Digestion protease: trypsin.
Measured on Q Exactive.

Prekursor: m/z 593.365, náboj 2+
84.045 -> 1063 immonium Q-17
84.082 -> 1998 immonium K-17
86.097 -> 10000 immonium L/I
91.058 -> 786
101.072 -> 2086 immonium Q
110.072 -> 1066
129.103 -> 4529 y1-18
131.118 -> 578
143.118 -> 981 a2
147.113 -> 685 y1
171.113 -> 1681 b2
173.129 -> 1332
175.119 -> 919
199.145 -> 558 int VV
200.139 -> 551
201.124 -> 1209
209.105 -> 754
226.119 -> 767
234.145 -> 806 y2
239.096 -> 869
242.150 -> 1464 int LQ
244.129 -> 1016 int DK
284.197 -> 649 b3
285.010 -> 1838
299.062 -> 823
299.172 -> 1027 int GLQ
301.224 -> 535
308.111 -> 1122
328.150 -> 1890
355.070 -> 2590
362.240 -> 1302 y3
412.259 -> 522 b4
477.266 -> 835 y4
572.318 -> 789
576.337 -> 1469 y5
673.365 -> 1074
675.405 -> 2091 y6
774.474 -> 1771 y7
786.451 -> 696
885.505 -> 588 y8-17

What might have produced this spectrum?
LGLQVVVDKSK
Certainty: near certain, 99%

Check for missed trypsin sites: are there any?
Missed after K9; count 1.

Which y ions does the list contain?
y1, y2, y3, y4, y5, y6 and y7.